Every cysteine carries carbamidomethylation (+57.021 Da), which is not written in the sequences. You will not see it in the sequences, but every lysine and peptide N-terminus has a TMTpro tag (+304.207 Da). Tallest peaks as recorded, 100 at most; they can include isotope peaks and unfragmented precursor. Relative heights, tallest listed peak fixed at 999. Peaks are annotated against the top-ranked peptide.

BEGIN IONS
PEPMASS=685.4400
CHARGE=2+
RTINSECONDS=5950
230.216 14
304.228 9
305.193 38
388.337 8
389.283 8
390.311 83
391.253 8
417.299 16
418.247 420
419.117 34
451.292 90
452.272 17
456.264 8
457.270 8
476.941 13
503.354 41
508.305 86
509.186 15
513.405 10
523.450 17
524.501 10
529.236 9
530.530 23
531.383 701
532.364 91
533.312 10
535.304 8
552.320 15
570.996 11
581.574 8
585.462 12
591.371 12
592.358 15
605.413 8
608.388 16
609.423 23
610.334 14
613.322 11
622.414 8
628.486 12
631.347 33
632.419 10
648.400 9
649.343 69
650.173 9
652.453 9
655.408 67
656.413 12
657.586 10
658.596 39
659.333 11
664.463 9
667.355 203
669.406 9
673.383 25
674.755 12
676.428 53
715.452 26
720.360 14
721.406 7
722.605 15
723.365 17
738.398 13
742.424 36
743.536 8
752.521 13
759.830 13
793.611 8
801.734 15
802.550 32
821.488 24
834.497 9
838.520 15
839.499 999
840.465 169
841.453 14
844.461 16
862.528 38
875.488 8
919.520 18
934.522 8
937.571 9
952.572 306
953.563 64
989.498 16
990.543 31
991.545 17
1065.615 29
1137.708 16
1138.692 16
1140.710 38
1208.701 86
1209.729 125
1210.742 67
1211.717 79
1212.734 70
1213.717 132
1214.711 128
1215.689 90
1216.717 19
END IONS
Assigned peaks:
390.311: a1
531.383: b2
655.408: y3
656.413: y3 M+1
676.428: p-H2O^2+
715.452: b4
742.424: y4
821.488: y5-H2O
839.499: y5
862.528: b5
919.520: b6
952.572: y6
953.563: y6 M+1
Best match: LLPSFGK
P(correct): 99%
PTMs: only the fixed ones
Formula: C53[13C]14H110N10[15N]4O15
Theoretical neutral mass: 1368.8626 Da
Explained intensity: 45%
Protein: AMP deaminase 3 (Ampd3, O09178)
Taxon: Rattus norvegicus
Stretches of unproven order: none

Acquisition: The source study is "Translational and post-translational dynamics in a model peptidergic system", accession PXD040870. Taxonomy: Rattus norvegicus. Proteome and phosphoproteome of rat supraoptic nucleus (neuronal cell bodies) and neurointermediate lobe (axonal terminals) were compared between control rats and rats water-deprived for 48 hours. Samples were TMTpro 16-plex labelled, pooled and fractionated by high pH reversed-phase chromatography before LC-MS/MS. Recorded for this sample: strain: Sprague Dawley; material: supraoptic nucleus (neuronal cell bodies); group: treatments mixed within TMT plex: control and 48 h water deprivation; fraction: 13. enzyme=trypsin. Acquired on Orbitrap Fusion Lumos with CID.